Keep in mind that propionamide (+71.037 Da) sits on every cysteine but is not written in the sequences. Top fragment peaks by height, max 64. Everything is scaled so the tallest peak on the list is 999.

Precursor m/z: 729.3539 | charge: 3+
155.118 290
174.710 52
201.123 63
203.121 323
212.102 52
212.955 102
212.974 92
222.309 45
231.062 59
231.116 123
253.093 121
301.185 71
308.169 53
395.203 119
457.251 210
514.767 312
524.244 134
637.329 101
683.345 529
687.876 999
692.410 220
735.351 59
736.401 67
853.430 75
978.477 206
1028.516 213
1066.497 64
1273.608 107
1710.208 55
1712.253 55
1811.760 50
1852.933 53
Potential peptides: {"VMSYSEDPRPLLDPEPGQR": "probable"}
Intensity explained: 53% | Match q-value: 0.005 | From protein: Barttin CLCNK type accessory subunit beta (BSND, A0ABI0P5Y7) | Precursor neutral mass: 2185.040 Da | Order taken from the database: V1-M2, S3-Y4, S5-D7, P8-D13, P14-E15, P16-R19
Marked peaks:
a2: 203.12
b2: 231.12
y4: 457.25
y6: 683.35
y12 2+: 687.88
internal-PRPLLD: 692.41
y15 2+: 853.43
y17 2+: 978.48

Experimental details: Source organism: Bos taurus. Conditions of this sample: strain: German Holstein; material: kidney cortex and medulla; medium: total mixed ration, 15% crude protein. Peptides were produced with trypsin as the protease. Spectrometer: Q Exactive HF.